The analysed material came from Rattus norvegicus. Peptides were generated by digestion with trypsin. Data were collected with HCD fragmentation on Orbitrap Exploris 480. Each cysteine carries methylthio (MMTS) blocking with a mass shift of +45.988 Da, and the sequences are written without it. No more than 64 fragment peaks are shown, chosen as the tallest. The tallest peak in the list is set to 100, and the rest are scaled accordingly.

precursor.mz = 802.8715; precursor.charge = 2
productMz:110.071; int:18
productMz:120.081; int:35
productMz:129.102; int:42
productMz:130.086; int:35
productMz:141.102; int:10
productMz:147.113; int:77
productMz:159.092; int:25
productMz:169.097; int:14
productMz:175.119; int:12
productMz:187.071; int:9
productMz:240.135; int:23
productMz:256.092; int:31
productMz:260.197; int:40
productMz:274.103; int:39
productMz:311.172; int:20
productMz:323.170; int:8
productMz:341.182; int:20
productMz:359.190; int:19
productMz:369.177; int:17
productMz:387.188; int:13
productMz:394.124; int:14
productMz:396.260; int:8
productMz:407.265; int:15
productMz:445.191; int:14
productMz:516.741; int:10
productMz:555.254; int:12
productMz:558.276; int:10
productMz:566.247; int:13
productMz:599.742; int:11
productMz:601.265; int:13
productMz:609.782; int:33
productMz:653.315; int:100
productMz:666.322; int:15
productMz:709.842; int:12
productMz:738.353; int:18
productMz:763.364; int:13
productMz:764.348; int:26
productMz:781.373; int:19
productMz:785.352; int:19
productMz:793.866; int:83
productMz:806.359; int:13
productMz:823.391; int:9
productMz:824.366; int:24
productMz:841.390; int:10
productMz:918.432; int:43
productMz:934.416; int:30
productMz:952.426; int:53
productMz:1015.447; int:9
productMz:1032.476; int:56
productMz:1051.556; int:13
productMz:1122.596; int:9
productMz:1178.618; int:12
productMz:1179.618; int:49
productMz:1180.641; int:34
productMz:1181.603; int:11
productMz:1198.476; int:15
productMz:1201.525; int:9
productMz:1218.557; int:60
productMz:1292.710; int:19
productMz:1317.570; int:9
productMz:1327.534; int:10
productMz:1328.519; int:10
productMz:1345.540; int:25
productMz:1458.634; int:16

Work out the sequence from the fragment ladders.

Precursor m/z = 802.8715, charge = 2+, neutral mass = 1603.728 Da.

Reading from the C-terminal end, the y series starts at water plus a proton (19.018):
y1 147.113: +128.095 = K
y2 260.197: +113.084 = L/I
y3 407.265: +147.068 = F
y5 653.315: +246.050 = a gap consistent with C(+45.99) + P, or D + M
y6 781.373: +128.058 = Q
y7 918.432: +137.059 = H
y8 1032.476: +114.044 = N
y9 1218.557: +186.081 = W
Mass difference, last y ion to MH+: 386.18 = a gap that this step does not resolve

b series from the N-terminal end, starting value H+ (1.007):
b? 187.071: +186.064 = a gap consistent with W, or A + D, or E + G
b? 274.103: +87.032 = S
b? 387.188: +113.085 = L/I
b? 824.366: +437.178 = a gap that this step does not resolve
b? 952.426: +128.060 = Q
b? 1198.476: +246.050 = a gap consistent with C(+45.99) + P, or D + M
b? 1345.540: +147.064 = F
b? 1458.634: +113.094 = L/I
Final b -> MH+ less water: 128.09 = K

Result: <gap 186.064>SLWNHQ<gap 246.050>FLK, incomplete where a mass is shown. Mass does not tell L from I, so L stands for either.

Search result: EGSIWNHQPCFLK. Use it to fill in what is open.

186.064 Da is EG, whose residues add up to 186.064.
246.050 Da is PC[Methylthio], whose residues add up to 246.050.
Calculated mass 1603.728 Da; observed 1603.728 Da.

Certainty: 0.99
Peak annotations:
110.071 imm(H)
120.081 imm(F)
129.102 y1-H2O
130.086 y1-NH3
147.113 y1
159.092 imm(W)
187.071 b2
256.092 b3-H2O
260.197 y2
274.103 b3
359.190 a4
369.177 b4-H2O
387.188 b4
394.124 int(PCF)
407.265 y3
516.741 y8 2+
555.254 b5-H2O
566.247 int(WNHQ)
599.742 b10 2+
601.265 y9-NH3 2+
609.782 y9 2+
653.315 y5
666.322 y10 2+
709.842 y11 2+
738.353 y12 2+
764.348 y6-NH3
781.373 y6
793.866 precursor-H2O 2+
806.359 b7-H2O
824.366 b7
918.432 y7
934.416 b8-H2O
952.426 b8
1015.447 y8-NH3
1032.476 y8
1198.476 b10
1201.525 y9-NH3
1218.557 y9
1327.534 b11-H2O
1328.519 b11-NH3
1345.540 b11
1458.634 b12